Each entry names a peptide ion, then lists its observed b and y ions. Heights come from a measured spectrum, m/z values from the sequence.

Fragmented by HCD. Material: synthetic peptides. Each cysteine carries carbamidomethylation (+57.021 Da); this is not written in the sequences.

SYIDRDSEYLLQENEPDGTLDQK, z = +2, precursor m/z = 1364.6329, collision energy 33
275.171 = 49 <y2>
390.198 = 49 <y3>
604.330 = 37 <y5>
661.352 = 100 <y6>
837.374 = 35 <b7>
873.431 = 96 <y8>
966.416 = 37 <b8>
1129.480 = 34 <b9>
1242.564 = 45 <b10>
1355.648 = 68 <b11>
1855.834 = 35 <b15>

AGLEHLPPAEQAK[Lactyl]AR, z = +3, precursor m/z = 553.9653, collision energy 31
129.066 = 11 <b2>
175.119 = 100 <y1>
242.150 = 9 <b3>
246.156 = 11 <y2>
359.698 = 30 <b7(2+)>
371.193 = 4 <b4>
408.224 = 17 <b8(2+)>
443.743 = 2 <b9(2+)>
446.272 = 23 <y3>
471.754 = 5 <y8(2+)>
508.251 = 12 <b5>
517.309 = 34 <y4>
576.822 = 6 <y10(2+)>
621.336 = 23 <b6>
645.352 = 22 <y11(2+)>
645.368 = 22 <y5>
718.388 = 13 <b7>
743.388 = 2 <b14(2+)>
774.410 = 20 <y6>
794.926 = 3 <y14(2+)>
886.478 = 26 <b9>
942.500 = 6 <y8>
1039.553 = 1 <y9>

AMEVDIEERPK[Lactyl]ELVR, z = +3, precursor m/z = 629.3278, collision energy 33
175.119 = 100 <y1>
203.085 = 21 <b2>
332.127 = 18 <b3>
387.271 = 10 <y3>
485.296 = 14 <y7(2+)>
549.817 = 24 <y8(2+)>
614.338 = 19 <y9(2+)>
670.880 = 29 <y10(2+)>
728.394 = 58 <y11(2+)>
777.928 = 56 <y12(2+)>
813.483 = 8 <y6>
842.449 = 80 <y13(2+)>